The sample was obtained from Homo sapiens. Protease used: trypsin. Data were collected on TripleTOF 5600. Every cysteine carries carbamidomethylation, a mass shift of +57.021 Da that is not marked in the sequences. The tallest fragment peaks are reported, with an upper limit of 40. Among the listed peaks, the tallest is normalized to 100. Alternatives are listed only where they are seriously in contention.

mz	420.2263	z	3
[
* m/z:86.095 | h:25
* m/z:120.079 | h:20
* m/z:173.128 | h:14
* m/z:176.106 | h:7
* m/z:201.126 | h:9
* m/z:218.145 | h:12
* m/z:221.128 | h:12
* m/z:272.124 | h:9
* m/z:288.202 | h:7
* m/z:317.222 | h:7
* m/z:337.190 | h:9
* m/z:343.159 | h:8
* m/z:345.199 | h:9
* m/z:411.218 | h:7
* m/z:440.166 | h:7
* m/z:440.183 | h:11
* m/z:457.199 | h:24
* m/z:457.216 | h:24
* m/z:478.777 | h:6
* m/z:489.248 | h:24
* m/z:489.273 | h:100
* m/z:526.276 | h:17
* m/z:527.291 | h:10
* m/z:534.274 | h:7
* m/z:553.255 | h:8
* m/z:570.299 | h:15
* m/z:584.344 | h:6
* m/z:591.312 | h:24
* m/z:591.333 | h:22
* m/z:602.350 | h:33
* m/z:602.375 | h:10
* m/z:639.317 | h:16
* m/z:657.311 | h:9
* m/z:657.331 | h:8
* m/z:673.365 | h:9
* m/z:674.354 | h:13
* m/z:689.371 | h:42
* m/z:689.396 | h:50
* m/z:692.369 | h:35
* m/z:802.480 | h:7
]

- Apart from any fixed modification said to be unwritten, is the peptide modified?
  The answer is no.

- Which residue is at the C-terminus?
  It is lysine (K).

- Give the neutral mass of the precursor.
  Neutral mass: 1257.657 Da; formula: (m/z − 1.00728) × 3.

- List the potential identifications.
  STNPGISIGDVAK
Estimated probability: 99%

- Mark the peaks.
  {"86.095": "L/I immonium", "201.126": "y(2)-17", "272.124": "internal-GDV", "317.222": "y(3)", "345.199": "y(7)(2+)", "440.183": "b(5)-17", "457.199": "b(5)", "478.777": "y(10)(2+)", "489.273": "y(5)", "527.291": "y(11)-17(2+)", "553.255": "b(6)-17", "570.299": "b(6)", "584.344": "y(6)-18", "602.350": "y(6)", "639.317": "b(7)-18", "657.311": "b(7)", "689.371": "y(7)", "802.480": "y(8)"}

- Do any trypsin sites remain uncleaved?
  None.